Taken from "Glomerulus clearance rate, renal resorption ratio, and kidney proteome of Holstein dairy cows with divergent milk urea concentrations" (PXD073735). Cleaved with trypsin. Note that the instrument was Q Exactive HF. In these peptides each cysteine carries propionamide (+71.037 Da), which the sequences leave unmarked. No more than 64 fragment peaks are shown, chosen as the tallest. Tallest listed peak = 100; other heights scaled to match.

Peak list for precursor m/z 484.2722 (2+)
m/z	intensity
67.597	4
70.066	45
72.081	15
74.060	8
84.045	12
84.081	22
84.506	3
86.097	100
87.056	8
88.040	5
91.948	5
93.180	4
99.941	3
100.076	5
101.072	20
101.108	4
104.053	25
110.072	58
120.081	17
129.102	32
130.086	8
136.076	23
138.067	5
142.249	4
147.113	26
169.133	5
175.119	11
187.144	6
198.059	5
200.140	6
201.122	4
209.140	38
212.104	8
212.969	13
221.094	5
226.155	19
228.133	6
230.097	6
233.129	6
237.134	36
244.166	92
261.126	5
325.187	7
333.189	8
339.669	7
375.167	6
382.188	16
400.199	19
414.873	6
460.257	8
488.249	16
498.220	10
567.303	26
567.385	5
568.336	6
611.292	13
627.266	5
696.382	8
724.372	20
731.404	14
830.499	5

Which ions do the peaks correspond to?
86.10 -> imm. L/I, 244.17 -> y2+, 110.07 -> imm. H, 70.07 -> imm. P, 209.14 -> a2+, 237.13 -> b2+, 129.10 -> y1-H2O+, 147.11 -> y1+, 136.08 -> imm. Y, 84.08 -> imm. K-NH3, 724.37 -> b6+, 226.16 -> y2-H2O+, 400.20 -> b3+, 382.19 -> b3-H2O+, 488.25 -> int YPNI, 72.08 -> imm. V, 731.40 -> y6+, 611.29 -> b5+, 696.38 -> a6+, 212.10 -> int PN, 130.09 -> y1-NH3+, 87.06 -> imm. N, 325.19 -> int PNI, 375.17 -> int YPN, 568.34 -> y5+, 200.14 -> int NI-CO, 228.13 -> int NI, 101.11 -> imm. K

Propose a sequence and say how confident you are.
1) HVYPNIPK [95%]

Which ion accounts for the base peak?
m/z 86.097 = imm. L/I; the immonium ion of leucine or isoleucine.

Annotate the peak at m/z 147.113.
m/z 147.113, ion y1+, the last residue (K), charge 1+.

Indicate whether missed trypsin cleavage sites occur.
The peptide contains none.

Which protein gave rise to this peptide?
Flavin-containing monooxygenase 3 (FMO3, Q8HYJ9), residues 150 to 157.